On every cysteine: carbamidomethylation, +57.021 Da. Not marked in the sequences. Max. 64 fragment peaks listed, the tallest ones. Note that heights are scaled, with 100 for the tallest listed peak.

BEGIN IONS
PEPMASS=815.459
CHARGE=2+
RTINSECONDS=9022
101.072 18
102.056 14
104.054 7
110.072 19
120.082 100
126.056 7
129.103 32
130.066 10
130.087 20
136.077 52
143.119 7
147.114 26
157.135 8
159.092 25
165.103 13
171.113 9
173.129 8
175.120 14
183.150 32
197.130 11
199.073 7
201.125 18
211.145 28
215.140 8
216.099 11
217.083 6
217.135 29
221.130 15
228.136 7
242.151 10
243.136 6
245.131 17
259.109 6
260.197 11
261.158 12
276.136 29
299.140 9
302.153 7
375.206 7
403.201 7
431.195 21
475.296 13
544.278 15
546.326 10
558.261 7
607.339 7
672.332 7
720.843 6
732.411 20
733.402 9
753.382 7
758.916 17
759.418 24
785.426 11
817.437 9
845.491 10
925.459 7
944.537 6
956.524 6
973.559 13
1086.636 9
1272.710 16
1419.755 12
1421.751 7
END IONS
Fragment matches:
- 147.11: y1 +K
- 260.20: y2 +L
- 475.30: y4 +SQ
- 546.33: y5 +A
- 732.41: y6 +W
- 845.49: y7 +I
- 973.56: y8 +Q
- 1086.64: y9 +I
- 1272.71: y11 +GE
- 1419.76: y12 +F
- 758.92: y13 2+ +P
- 211.15: b2 +IP
- 544.28: b5 +FGE
- 785.43: b7 +IQ
- 129.10: y1-H2O
- 130.09: y1-NH3
- 956.52: y8-NH3
- 183.15: a2
- 215.14: internal EI-CO
- 216.10: internal SQ
- 217.14: internal PF-CO
- 242.15: internal IQ
- 243.14: internal EI
- 245.13: internal PF
- 302.15: internal PFG
- 431.20: internal PFGE
- 101.07: Q immonium
- 102.06: E immonium
- 120.08: F immonium
- 159.09: W immonium
- 759.42: y13 2+ 13C
Call: IPFGEIQIWASQLK
Conf.: very high
Formula: C78H120N18O20; Protein: Mitochondrial group I intron splicing factor CCM1 (CAALFM_C113010WA, A0A1D8PFL0); Location: 615-628; Species: Candida albicans

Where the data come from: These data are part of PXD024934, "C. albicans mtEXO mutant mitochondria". Organism of origin: Candida albicans. The protein sample was treated with trypsin for digestion. These are HCD spectra acquired on LTQ Orbitrap Elite.